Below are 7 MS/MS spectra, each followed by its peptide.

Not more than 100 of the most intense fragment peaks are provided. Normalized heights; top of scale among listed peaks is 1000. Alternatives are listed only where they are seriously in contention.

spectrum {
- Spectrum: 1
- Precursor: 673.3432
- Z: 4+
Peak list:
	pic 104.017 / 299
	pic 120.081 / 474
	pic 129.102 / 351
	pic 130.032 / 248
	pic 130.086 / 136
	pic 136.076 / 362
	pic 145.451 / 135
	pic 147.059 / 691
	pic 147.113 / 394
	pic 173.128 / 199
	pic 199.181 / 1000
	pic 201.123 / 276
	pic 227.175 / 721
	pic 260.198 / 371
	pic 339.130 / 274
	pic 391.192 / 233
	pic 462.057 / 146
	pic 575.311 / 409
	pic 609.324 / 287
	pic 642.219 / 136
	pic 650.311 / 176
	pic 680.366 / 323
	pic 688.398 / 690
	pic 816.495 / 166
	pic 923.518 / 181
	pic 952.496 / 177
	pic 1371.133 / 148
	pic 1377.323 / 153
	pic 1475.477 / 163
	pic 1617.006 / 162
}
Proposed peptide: ILIFGHQNPDTDTIC[+71.0371]SAIAYADLK (strong)
Fragment assignments: 120.081 F immonium; 129.102 y(1)-H2O; 130.086 y(1)-NH3; 136.076 Y immonium; 147.113 y(1); 199.181 a(2); 227.175 b(2); 260.198 y(2); 609.324 y(5); 680.366 y(6); 923.518 b(8)

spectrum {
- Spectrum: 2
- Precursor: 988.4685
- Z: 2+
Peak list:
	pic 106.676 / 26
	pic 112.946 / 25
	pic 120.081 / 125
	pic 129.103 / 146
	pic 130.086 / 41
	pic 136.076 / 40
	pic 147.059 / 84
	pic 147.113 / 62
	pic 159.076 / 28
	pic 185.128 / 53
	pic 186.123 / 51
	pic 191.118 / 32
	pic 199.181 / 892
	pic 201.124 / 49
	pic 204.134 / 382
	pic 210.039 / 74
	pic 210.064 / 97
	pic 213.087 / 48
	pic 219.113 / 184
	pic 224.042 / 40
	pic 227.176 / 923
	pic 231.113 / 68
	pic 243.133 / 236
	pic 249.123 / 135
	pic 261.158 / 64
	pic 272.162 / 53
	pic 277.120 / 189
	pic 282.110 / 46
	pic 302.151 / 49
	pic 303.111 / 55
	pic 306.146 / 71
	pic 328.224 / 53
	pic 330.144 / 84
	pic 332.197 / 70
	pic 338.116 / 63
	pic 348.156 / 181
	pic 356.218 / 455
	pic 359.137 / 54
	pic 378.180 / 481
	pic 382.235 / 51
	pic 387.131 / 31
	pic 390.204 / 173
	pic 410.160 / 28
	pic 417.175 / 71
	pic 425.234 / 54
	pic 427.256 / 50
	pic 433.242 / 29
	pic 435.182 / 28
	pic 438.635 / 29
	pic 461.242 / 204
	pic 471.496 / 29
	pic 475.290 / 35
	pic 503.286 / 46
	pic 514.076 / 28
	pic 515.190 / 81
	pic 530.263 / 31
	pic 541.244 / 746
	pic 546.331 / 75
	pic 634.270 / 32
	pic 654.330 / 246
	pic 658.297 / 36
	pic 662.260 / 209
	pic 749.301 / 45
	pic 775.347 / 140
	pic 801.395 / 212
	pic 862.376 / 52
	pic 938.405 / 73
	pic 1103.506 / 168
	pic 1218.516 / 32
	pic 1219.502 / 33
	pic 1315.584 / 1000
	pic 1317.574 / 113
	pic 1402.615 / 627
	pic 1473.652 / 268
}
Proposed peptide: LLEFASPDC[+71.0371]QFIYC[+71.0371]GK (strong)
Fragment assignments: 120.081 F immonium; 129.103 y(1)-H2O; 130.086 y(1)-NH3; 136.076 Y immonium; 147.113 y(1); 159.076 internal AS; 186.123 y(2)-H2O; 191.118 internal FA-CO; 199.181 a(2); 204.134 y(2); 213.087 internal PD; 219.113 internal FA; 227.176 b(2); 243.133 internal LE; 249.123 internal EF-CO; 261.158 internal FI; 277.120 internal EF; 303.111 internal C[+71.0371]Q; 306.146 internal FAS; 328.224 a(3); 330.144 internal EFA-H2O; 338.116 internal YC[+71.0371]; 348.156 internal EFA; 356.218 b(3); 378.180 y(3); 387.131 internal PDC[+71.0371]; 390.204 internal LEF; 461.242 internal LEFA; 475.290 a(4); 503.286 b(4); 515.190 internal PDC[+71.0371]Q; 541.244 y(4); 654.330 y(5); 658.297 y(10)^2; 662.260 internal PDC[+71.0371]QF; 775.347 internal PDC[+71.0371]QFI; 801.395 y(6); 1103.506 y(8); 1218.516 y(9); 1315.584 y(10); 1402.615 y(11); 1473.652 y(12)

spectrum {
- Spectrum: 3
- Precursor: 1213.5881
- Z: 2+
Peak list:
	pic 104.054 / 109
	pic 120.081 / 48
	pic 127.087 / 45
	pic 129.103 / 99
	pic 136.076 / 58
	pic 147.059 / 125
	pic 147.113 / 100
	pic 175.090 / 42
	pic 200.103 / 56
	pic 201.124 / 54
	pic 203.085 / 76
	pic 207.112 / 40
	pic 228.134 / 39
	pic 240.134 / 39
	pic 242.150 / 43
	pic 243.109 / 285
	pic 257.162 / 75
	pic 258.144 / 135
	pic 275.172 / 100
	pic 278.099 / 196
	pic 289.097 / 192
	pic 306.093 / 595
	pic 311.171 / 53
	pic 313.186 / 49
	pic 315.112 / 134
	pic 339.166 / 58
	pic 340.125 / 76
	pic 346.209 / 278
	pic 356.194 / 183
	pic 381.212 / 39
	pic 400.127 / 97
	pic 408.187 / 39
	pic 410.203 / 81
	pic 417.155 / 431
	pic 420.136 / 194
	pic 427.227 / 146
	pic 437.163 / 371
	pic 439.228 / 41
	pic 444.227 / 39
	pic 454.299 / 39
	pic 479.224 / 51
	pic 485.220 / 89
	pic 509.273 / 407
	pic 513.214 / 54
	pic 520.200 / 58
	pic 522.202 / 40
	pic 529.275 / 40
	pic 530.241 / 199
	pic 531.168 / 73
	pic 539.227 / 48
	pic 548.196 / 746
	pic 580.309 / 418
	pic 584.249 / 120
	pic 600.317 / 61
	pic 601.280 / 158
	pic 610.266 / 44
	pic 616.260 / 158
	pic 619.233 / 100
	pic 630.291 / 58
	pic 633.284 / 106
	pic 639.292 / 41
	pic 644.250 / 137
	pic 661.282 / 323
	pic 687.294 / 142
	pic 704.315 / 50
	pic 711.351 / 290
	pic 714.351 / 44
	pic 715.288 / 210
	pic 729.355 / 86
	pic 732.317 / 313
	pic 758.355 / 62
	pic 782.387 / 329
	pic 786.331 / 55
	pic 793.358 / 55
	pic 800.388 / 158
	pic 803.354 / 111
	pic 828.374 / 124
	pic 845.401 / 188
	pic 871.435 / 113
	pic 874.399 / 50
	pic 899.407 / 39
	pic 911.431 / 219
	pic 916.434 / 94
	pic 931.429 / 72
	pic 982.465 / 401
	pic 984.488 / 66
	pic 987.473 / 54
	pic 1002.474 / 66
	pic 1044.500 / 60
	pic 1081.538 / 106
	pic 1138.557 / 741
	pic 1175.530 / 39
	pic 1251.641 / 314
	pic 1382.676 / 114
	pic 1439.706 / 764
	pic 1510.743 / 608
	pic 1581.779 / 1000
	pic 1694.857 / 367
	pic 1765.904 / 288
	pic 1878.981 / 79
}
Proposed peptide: MC[+71.0371]NQIAIAAGMIGVAEAMAYAQK (strong)
Fragment assignments: 104.054 M immonium; 129.103 y(1)-H2O; 136.076 Y immonium; 147.113 y(1); 175.090 internal AM-CO; 200.103 internal AQ; 203.085 internal AM; 228.134 internal GVA; 242.150 internal QI; 243.109 internal NQ; 257.162 y(2)-H2O; 258.144 y(2)-NH3; 275.172 y(2); 278.099 a(2); 289.097 internal C[+71.0371]N; 306.093 b(2); 313.186 internal QIA; 346.209 y(3); 356.194 internal NQI; 417.155 internal C[+71.0371]NQ; 420.136 b(3); 427.227 internal NQIA; 509.273 y(4); 520.200 a(4); 530.241 internal C[+71.0371]NQI; 531.168 b(4)-NH3; 548.196 b(4); 580.309 y(5); 633.284 a(5); 644.250 b(5)-NH3; 661.282 b(5); 711.351 y(6); 715.288 b(6)-NH3; 732.317 b(6); 782.387 y(7); 828.374 b(7)-NH3; 845.401 b(7); 899.407 b(8)-NH3; 911.431 y(8); 916.434 b(8); 982.465 y(9); 987.473 b(9); 1044.500 b(10); 1081.538 y(10); 1138.557 y(11); 1175.530 b(11); 1251.641 y(12); 1382.676 y(13); 1439.706 y(14); 1510.743 y(15); 1581.779 y(16); 1694.857 y(17); 1765.904 y(18); 1878.981 y(19)

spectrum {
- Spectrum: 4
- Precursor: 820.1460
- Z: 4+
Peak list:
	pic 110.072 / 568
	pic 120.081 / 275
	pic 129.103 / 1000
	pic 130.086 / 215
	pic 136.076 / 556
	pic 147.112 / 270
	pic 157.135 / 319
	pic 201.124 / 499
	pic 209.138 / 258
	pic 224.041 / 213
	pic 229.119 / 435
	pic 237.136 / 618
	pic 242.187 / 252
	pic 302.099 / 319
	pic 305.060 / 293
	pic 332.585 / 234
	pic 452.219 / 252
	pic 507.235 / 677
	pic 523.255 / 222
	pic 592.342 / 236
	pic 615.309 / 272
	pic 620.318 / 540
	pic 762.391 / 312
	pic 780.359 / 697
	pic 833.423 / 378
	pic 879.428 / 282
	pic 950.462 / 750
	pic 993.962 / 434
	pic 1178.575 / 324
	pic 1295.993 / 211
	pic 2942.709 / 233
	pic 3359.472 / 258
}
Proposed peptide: HVSMELGGHAPLIVDEDADIDLAVEQAM[Oxidation]ASK (strong)
Fragment assignments: 110.072 H immonium; 129.103 y(1)-H2O; 130.086 y(1)-NH3; 147.112 y(1); 201.124 internal DI-CO; 209.138 a(2); 229.119 internal DI; 237.136 b(2); 302.099 internal DAD; 452.219 y(4); 523.255 y(5); 615.309 b(12)^2; 780.359 y(7); 833.423 b(24)^3; 879.428 y(8); 950.462 y(9); 993.962 b(19)^2; 1178.575 y(11)

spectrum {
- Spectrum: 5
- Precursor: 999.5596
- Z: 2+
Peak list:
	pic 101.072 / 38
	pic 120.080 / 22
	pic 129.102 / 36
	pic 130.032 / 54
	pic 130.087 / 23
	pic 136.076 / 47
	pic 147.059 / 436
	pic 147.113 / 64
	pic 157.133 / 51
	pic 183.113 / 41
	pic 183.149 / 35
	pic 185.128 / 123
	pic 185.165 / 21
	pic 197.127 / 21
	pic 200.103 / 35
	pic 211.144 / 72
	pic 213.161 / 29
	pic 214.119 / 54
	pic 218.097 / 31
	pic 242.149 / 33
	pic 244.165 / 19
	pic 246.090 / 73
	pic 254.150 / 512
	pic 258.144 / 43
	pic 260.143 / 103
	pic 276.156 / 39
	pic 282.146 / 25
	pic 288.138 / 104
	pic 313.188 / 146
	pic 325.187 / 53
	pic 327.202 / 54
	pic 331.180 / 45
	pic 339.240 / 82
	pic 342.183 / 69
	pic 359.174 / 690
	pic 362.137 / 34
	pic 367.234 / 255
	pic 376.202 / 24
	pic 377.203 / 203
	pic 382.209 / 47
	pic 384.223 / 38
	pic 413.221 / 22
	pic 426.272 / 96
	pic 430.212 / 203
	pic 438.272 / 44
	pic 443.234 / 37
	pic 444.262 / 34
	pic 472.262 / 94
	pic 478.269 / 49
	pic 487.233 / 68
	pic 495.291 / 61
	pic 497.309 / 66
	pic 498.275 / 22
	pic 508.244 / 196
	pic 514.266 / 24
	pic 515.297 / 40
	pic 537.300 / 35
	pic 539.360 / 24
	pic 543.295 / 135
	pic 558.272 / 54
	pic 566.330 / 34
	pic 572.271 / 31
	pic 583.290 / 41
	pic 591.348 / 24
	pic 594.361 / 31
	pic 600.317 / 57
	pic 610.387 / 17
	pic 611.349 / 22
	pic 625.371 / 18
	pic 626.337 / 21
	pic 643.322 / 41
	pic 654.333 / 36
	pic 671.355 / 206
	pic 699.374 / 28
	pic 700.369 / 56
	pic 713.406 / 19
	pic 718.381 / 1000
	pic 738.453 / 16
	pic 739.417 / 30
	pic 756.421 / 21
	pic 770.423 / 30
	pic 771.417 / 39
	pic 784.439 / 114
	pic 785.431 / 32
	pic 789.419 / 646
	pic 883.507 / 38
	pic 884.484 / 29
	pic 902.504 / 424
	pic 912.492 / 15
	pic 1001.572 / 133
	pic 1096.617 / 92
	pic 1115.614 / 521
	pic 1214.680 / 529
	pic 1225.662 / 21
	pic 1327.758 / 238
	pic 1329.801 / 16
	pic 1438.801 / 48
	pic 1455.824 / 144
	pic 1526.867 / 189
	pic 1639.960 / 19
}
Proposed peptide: IAC[+71.0371]LAQLVNVIAPIMTEK (strong)
Fragment assignments: 101.072 Q immonium; 129.102 y(1)-H2O; 130.087 y(1)-NH3; 147.113 y(1); 157.133 a(2); 183.149 internal PI-CO; 185.128 b(2); 185.165 internal LV-CO; 200.103 internal AQ; 211.144 internal PI; 213.161 internal LV; 214.119 internal VN; 218.097 internal AC[+71.0371]-CO; 242.149 internal QL; 246.090 internal AC[+71.0371]; 258.144 y(2)-H2O; 260.143 internal C[+71.0371]L-CO; 276.156 y(2); 288.138 internal C[+71.0371]L; 313.188 internal LAQ; 327.202 internal LVN; 331.180 a(3); 342.183 internal PIM; 359.174 b(3); 362.137 internal MTE; 377.203 y(3); 413.221 internal APIM; 426.272 internal LAQL; 430.212 internal AC[+71.0371]LA; 443.234 internal PIMT; 444.262 a(4); 472.262 b(4); 487.233 internal C[+71.0371]LAQ; 508.244 y(4); 515.297 a(5); 543.295 b(5); 572.271 internal PIMTE; 654.333 b(6)-NH3; 671.355 b(6); 700.369 y(6)-H2O; 718.381 y(6); 784.439 b(7); 789.419 y(7); 883.507 b(8); 884.484 y(8)-H2O; 902.504 y(8); 1001.572 y(9); 1096.617 b(10); 1115.614 y(10); 1214.680 y(11); 1327.758 y(12); 1438.801 y(13)-NH3; 1455.824 y(13); 1526.867 y(14); 1639.960 y(15)

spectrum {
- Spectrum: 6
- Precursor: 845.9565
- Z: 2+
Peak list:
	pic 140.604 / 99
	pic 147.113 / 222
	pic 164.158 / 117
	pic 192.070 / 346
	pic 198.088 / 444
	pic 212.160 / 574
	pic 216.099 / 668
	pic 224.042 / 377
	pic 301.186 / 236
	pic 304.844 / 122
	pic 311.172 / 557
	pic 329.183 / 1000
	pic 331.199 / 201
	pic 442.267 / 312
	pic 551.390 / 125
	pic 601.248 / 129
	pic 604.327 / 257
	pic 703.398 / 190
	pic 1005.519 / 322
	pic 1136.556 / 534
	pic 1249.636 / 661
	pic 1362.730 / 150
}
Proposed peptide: NTILIMTSNVGASELK (very strong)
Fragment assignments: 147.113 y(1); 198.088 b(2)-H2O; 216.099 b(2); 301.186 a(3); 311.172 b(3)-H2O; 329.183 b(3); 442.267 b(4); 604.327 y(6); 703.398 y(7); 1005.519 y(10); 1136.556 y(11); 1249.636 y(12); 1362.730 y(13)

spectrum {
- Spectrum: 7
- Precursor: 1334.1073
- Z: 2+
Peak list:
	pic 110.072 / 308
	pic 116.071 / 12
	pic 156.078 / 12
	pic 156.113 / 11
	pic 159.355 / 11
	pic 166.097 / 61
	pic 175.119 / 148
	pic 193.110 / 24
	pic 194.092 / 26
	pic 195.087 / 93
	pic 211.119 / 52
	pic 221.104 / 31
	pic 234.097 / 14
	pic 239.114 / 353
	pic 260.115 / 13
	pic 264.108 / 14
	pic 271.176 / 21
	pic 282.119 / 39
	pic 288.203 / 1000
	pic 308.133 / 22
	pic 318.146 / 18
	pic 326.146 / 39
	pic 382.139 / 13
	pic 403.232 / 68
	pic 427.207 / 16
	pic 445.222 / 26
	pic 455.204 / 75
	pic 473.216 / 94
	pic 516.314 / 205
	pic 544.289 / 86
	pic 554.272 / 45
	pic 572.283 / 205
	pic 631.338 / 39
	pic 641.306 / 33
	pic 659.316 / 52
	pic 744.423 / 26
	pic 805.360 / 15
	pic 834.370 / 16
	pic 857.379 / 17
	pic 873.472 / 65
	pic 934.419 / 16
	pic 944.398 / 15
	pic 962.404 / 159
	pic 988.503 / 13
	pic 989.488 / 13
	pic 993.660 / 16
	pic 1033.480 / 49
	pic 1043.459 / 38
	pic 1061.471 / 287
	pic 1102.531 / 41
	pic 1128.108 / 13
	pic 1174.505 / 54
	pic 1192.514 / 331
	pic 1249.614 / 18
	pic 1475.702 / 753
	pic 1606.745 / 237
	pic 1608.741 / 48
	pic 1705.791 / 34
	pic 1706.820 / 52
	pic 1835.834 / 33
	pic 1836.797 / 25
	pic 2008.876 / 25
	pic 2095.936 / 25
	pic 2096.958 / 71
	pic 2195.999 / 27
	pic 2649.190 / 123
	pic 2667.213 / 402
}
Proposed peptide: HTSFVSC[+71.0371]EVMPEFNDEIDIDIR (strong)
Fragment assignments: 110.072 H immonium; 175.119 y(1); 211.119 a(2); 221.104 b(2)-H2O; 239.114 b(2); 271.176 y(2)-NH3; 288.203 y(2); 308.133 b(3)-H2O; 326.146 b(3); 403.232 y(3); 445.222 a(4); 455.204 b(4)-H2O; 473.216 b(4); 516.314 y(4); 544.289 a(5); 554.272 b(5)-H2O; 572.283 b(5); 631.338 y(5); 641.306 b(6)-H2O; 659.316 b(6); 744.423 y(6); 873.472 y(7); 944.398 b(8)-H2O; 962.404 b(8); 988.503 y(8); 1033.480 a(9); 1043.459 b(9)-H2O; 1061.471 b(9); 1102.531 y(9); 1174.505 b(10)-H2O; 1192.514 b(10); 1249.614 y(10); 1475.702 y(12); 1606.745 y(13); 2095.936 y(17); 2667.213 parent

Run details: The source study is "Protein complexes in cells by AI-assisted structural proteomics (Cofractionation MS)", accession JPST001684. Sample organism: Bacillus subtilis subsp. subtilis str. 168. Digestion: trypsin. Analysis was carried out on Q Exactive.